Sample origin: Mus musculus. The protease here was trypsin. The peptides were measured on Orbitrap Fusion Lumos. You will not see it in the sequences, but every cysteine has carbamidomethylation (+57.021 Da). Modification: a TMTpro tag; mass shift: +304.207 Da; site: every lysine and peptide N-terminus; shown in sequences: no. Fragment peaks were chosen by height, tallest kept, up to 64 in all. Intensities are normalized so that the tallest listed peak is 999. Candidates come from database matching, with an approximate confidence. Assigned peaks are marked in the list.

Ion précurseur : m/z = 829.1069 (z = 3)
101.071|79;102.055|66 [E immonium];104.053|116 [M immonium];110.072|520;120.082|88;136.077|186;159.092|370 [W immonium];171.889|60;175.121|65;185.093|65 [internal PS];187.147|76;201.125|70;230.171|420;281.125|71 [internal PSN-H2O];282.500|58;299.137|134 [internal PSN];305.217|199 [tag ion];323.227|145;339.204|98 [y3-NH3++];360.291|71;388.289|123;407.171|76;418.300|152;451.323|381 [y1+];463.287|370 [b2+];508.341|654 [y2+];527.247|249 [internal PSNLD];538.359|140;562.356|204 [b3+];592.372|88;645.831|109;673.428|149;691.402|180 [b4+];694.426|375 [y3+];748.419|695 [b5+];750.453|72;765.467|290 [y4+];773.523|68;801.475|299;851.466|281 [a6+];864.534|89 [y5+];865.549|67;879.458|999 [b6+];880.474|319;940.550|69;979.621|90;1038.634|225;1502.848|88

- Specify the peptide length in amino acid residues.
  It has 18 residues.

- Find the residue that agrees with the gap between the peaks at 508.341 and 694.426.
  The residue matching the gap of 186.085 is tryptophan (W), residue mass 186.079.

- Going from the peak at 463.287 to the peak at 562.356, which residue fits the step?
  That is a gap of 99.069, so it matches valine (V) (residue mass 99.068).

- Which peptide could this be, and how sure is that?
    SAVEGMPSNLDSEVAWGK | 0.99

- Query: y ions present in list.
  y1, y2, y3, y4 and y5.

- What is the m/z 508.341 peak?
  What appears at m/z 508.341 is y2+, namely the last 2 residues (GK), charge 1+.

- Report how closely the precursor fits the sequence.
  Error +7.0 ppm vs. calculated m/z 829.1011.